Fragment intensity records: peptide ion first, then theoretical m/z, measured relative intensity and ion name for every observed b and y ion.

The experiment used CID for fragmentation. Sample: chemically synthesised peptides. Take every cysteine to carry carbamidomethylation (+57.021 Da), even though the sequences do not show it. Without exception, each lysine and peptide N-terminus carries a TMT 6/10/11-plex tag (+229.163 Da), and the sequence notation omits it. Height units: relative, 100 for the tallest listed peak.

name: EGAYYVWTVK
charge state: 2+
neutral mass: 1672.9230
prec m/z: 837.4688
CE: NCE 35
359.2128,14.00% b1
376.2757,52.98% y1
416.2343,15.00% b2
475.3441,25.00% y2
487.2714,29.00% b3
576.3918,38.99% y3
650.3347,50.98% b4
762.4711,100.00% y4
813.3980,62.01% b5
861.5396,34.01% y5
912.4664,75.00% b6
1024.6029,38.99% y6
1098.5458,27.00% b7
1187.6663,25.00% y7
1199.5934,15.00% b8
1258.7034,6.00% y8
1298.6619,11.00% b9
1315.7247,23.00% y9

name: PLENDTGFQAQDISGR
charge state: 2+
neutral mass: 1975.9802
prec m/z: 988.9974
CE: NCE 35
319.1725,3.00% y3
432.2565,37.01% y4
440.3070,10.00% b2
547.2834,6.00% y5
569.3496,24.00% b3
675.3420,3.00% y6
683.3926,12.00% b4
746.3792,12.00% y7
798.4195,100.00% b5
874.4377,6.00% y8
899.4672,11.00% b6
956.4886,23.00% b7
1021.5061,6.00% y9
1078.5276,16.00% y10
1103.5570,16.00% b8
1179.5753,99.02% y11
1231.6156,18.01% b9
1294.6022,10.00% y12
1302.6527,10.00% b10
1408.6451,22.00% y13
1430.7113,7.00% b11
1537.6877,9.00% y14
1545.7383,35.01% b12
1650.7719,3.00% y15
1658.8224,5.00% b13
1745.8544,1.00% b14
1802.8759,7.00% b15

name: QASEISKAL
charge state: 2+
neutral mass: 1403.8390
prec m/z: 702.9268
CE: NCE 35
358.2288,33.01% b1
429.2659,17.00% b2
516.2979,12.00% b3
524.3160,3.00% y8^2+
560.3969,11.00% y3
601.8609,93.99% b7^2+
637.3795,100.00% b8^2+
645.3405,40.99% b4
647.4290,36.01% y4
758.4246,23.00% b5
760.5130,29.00% y5
845.4566,14.00% b6
889.5556,13.00% y6
976.5876,35.01% y7
1047.6248,48.00% y8

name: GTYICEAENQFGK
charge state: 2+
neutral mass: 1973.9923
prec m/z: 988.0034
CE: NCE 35
287.1917,4.00% b1
376.2757,18.99% y1
388.2393,23.00% b2
433.2972,46.00% y2
551.3027,70.02% b3
580.3656,52.98% y3
664.3867,66.02% b4
708.4242,25.00% y4
822.4671,77.00% y5
824.4174,34.01% b5
844.9112,1.00% y12^2+
951.5097,40.99% y6
953.4600,79.00% b6
1022.5468,79.00% y7
1024.4971,40.99% b7
1151.5895,34.01% y8
1153.5397,72.02% b8
1267.5826,32.01% b9
1311.6201,100.00% y9
1395.6412,39.99% b10
1424.7041,40.99% y10
1542.7096,32.01% b11
1587.7675,22.00% y11
1599.7311,18.01% b12
1688.8152,9.00% y12

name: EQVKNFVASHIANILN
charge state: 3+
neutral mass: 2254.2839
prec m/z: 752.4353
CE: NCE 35
602.8582,20.01% b6^2+
652.3923,40.02% b7^2+
687.9109,50.00% b8^2+
731.4269,40.02% b9^2+
799.9564,100.00% b10^2+
856.4984,90.05% b11^2+
892.0170,70.02% b12^2+
949.0385,50.00% b13^2+
1005.5804,60.01% b14^2+
1062.1226,10.00% b15^2+

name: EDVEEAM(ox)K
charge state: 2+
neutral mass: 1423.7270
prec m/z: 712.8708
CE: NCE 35
359.2128,15.00% b1
376.2757,20.00% y1
474.2397,100.00% b2
523.3112,6.00% y2
573.3082,24.00% b3
594.3483,22.00% y3
702.3508,23.00% b4
723.3909,12.00% y4
831.3934,48.00% b5
852.4334,15.00% y5
902.4305,23.00% b6
951.5018,48.00% y6
1049.4658,12.00% b7
1066.5288,13.00% y7

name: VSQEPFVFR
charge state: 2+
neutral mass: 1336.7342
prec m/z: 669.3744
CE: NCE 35
322.1874,8.00% y2
329.2386,54.00% b1
416.2707,29.00% b2
421.2558,8.00% y3
544.3292,64.01% b3
568.3242,3.00% y4
665.3770,41.99% y5
673.3718,32.01% b4
770.4246,4.00% b5
794.4196,13.00% y6
917.4930,43.99% b6
922.4781,13.00% y7
1009.5101,100.00% y8
1016.5614,54.00% b7
1163.6299,30.00% b8

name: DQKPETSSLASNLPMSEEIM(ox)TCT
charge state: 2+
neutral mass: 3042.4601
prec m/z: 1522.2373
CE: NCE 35
770.3059,4.54% y6
830.5136,37.89% b3
858.9620,12.12% b12^2+
915.5041,18.18% b13^2+
927.5664,6.06% b4
986.3806,1.52% y8
1029.5507,13.64% b15^2+
1056.6090,10.61% b5
1073.0668,6.06% b16^2+
1137.5880,9.09% b17^2+
1157.6566,4.54% b6
1202.1094,48.49% b18^2+
1214.4738,43.95% y10
1244.6887,9.09% b7
1258.6514,51.51% b19^2+
1327.5579,3.03% y11
1331.7207,16.66% b8
1350.1425,7.57% y22^2+
1382.6929,9.09% b21^2+
1441.6007,3.03% y12
1444.8048,27.27% b9
1462.7083,18.18% b22^2+
1602.8739,9.09% b11
1716.9169,34.84% b12
1830.0009,100.00% b13

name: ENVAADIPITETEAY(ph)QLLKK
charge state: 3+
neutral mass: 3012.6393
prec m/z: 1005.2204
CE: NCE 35
359.2128,8.00% b1
367.2704,5.00% y2^2+
376.2757,32.01% y1
423.8125,3.00% y3^2+
473.2557,17.00% b2
480.3545,4.00% y4^2+
544.3838,13.00% y5^2+
572.3242,17.00% b3
643.3613,15.00% b4
665.8986,6.00% y6^2+
701.4172,13.00% y7^2+
714.3984,17.00% b5
733.5336,26.00% y2
765.9385,1.00% y8^2+
816.4623,18.99% y9^2+
829.4253,100.00% b6
846.6177,20.00% y3
880.9836,2.00% y10^2+
931.5074,23.00% y11^2+
942.5094,87.01% b7
959.7018,24.00% y4
988.0495,54.98% y12^2+
1036.5759,43.99% y13^2+
1039.5621,10.00% b8
1087.7604,11.00% y5
1093.1179,58.98% y14^2+
1150.6313,12.00% y15^2+
1152.6462,32.01% b9
1186.1499,11.00% y16^2+
1221.6685,16.00% y17^2+
1253.6938,4.00% b10
1271.2028,10.00% y18^2+
1319.6927,50.00% b19^2+
1328.2241,9.00% y19^2+
1330.7900,7.00% y6
1382.7365,9.00% b11
1401.8271,6.00% y7
1483.7842,3.00% b12
1612.8268,6.00% b13
1631.9174,3.00% y9
1683.8639,1.00% b14
1862.0077,2.00% y11
1926.8936,1.00% b15

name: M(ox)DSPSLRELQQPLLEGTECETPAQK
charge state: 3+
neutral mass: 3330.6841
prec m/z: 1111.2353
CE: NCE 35
376.2757,29.64% y1
377.2056,3.70% b1
492.2325,18.52% b2
504.3343,22.22% y2
575.3714,7.41% y3
581.2922,3.70% b8^2+
672.4242,74.07% y4
675.3320,3.70% y10^2+
701.8635,7.41% b10^2+
765.8928,11.11% b11^2+
773.4719,33.33% y5
814.4192,7.41% b12^2+
852.9374,3.70% y13^2+
870.9612,18.52% b13^2+
876.4334,7.41% b6
901.4638,22.22% y14^2+
902.5145,18.52% y6
927.5032,22.22% b14^2+
965.4931,11.11% y15^2+
992.0245,44.43% b15^2+
1020.5353,11.11% b16^2+
1029.5223,18.52% y16^2+
1032.5345,7.41% b7
1062.5452,44.43% y7
1071.0591,33.33% b17^2+
1135.5804,14.82% b18^2+
1161.5771,3.70% b8
1191.5876,18.52% y8
1215.5957,7.41% b19^2+
1228.6362,3.70% y19^2+
1274.6613,7.41% b9
1280.1171,25.93% b20^2+
1285.1783,7.41% y20^2+
1292.6354,11.11% y9
1328.6943,7.41% y21^2+
1330.6409,29.64% b21^2+
1349.6569,48.14% y10
1377.2207,11.11% y22^2+
1402.7197,7.41% b10
1420.7367,100.00% y23^2+
1478.2501,3.70% y24^2+
1478.6995,37.04% y11
1530.7783,14.82% b11
1591.7834,11.11% y12
1801.9203,7.41% y14

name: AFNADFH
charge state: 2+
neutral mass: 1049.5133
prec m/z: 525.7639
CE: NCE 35
156.0768,18.01% y1
301.2073,3.00% b1
303.1452,36.01% y2
418.1721,3.00% y3
448.2757,3.00% b2
489.2092,3.00% y4
562.3187,7.00% b3
633.3558,7.00% b4
748.3827,100.00% b5
750.3206,3.00% y6
895.4511,77.00% b6

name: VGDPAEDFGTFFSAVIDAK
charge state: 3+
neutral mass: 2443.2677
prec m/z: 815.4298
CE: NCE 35
329.2386,4.45% b1
376.2757,100.00% y1
386.2601,4.45% b2
387.7498,2.22% y5^2+
447.3128,53.34% y2
501.2870,8.89% b3
540.3185,4.45% y8^2+
562.3398,97.78% y3
598.3398,4.45% b4
613.8528,6.67% y9^2+
669.3769,13.33% b5
675.4238,95.55% y4
692.8873,4.45% y11^2+
766.4215,13.33% y12^2+
774.4922,44.44% y5
798.4195,55.56% b6
845.5294,13.33% y6
888.4563,4.45% y14^2+
913.4465,13.33% b7
932.5614,26.67% y7
972.5012,2.22% y16^2+
1058.5254,4.45% y18^2+
1060.5149,13.33% b8
1079.6299,11.11% y8
1117.5364,4.45% b9
1218.5840,8.89% b10
1226.6982,2.22% y9
1365.6525,13.33% b11
1512.7208,8.89% b12

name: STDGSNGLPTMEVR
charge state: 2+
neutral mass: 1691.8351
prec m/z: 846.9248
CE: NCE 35
274.1874,13.00% y2
317.2022,5.00% b1
418.2499,4.00% b2
533.2769,87.99% b3
534.2704,16.00% y4
590.2983,4.00% b4
635.3181,2.00% y5
677.3303,5.00% b5
688.8274,1.00% y13^2+
732.3709,33.01% y6
791.3733,11.00% b6
848.3947,3.00% b7
902.4764,9.00% y8
961.4788,52.98% b8
1016.5193,6.00% y9
1103.5514,5.00% y10
1159.5792,3.00% b10
1160.5729,100.00% y11
1275.5997,6.00% y12
1290.6198,3.00% b11
1376.6475,8.00% y13
1419.6624,18.99% b12
1518.7307,9.00% b13

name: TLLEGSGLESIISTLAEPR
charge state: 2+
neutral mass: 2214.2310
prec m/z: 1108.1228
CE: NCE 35
331.2179,8.33% b1
444.3019,50.00% b2
472.2514,8.33% y4
557.3860,33.33% b3
585.3355,16.66% y5
608.3326,8.33% y11^2+
686.4286,58.35% b4
743.4501,25.00% b5
765.4121,16.66% y15^2+
773.4152,33.33% y7
830.4821,33.33% b6
886.4993,50.00% y8
887.5035,50.00% b7
943.0175,25.00% y18^2+
999.5833,16.66% y9
1000.5876,41.67% b8
1086.6154,100.00% y10
1129.6302,41.67% b9
1215.6580,33.33% y11
1216.6622,33.33% b10
1328.7421,16.66% y12
1329.7463,33.33% b11
1385.7634,41.67% y13
1442.8303,25.00% b12
1472.7955,16.66% y14
1529.8170,83.35% y15
1658.8595,41.67% y16
1743.9941,8.33% b15
1771.9436,25.00% y17
1815.0312,8.33% b16
1885.0277,16.66% y18
1944.0739,25.00% b17